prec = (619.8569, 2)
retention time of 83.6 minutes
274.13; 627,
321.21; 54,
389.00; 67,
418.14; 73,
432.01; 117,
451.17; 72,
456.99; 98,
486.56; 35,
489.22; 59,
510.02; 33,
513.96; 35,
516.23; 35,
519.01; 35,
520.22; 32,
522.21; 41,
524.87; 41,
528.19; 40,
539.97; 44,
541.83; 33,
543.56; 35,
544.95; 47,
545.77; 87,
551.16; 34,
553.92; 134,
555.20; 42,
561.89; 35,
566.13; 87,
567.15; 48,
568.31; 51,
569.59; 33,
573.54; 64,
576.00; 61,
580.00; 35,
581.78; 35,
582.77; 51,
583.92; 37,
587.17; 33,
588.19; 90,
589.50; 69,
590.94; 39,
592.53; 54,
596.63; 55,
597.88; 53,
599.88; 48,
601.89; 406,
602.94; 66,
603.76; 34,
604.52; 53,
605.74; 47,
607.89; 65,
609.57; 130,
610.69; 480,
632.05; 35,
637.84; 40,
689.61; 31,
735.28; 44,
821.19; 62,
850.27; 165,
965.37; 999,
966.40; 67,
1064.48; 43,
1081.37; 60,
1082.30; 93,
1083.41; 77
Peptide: (tmtpro)-LAFVDDVR
Match confidence: 98%
Elemental formula: C50[13C]7H92N12[15N]2O16; Precursor error: +0.1 ppm; Matched intensity: 45%; Bonds covered: 6 of 7; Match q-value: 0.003; Protein match: KAT8 regulatory NSL complex subunit 2 (KANSL2, Q9H9L4); Location: 303-310; Taxon: Homo sapiens; Peptide ends: one end was not made by the enzyme; Residues the ladder does not order: F3-V4
Fragment ions:
y2	274.13
y3	389.00
b1	418.14
b2	489.22
parent-H2O++	610.69
b4	735.28
y7	821.19
b5	850.27
b6	965.37
b6 isotope	966.40
b7	1064.48

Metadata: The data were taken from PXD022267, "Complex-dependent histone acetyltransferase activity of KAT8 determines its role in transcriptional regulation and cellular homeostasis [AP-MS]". Organism of origin: Homo sapiens. Recorded for this sample: strain: THP-1; material: cells, anti-FLAG immunoprecipitate; treatment: anti-FLAG pull-down; mixed bait: parental, FLAG-KANSL2, FLAG-KANSL3, FLAG-KAT8. Proteolysis: trypsin. Peptides were fragmented with CID and the spectra were recorded on Orbitrap Fusion Lumos. Fragments were measured at unit resolution, so match them within 0.5 m/z.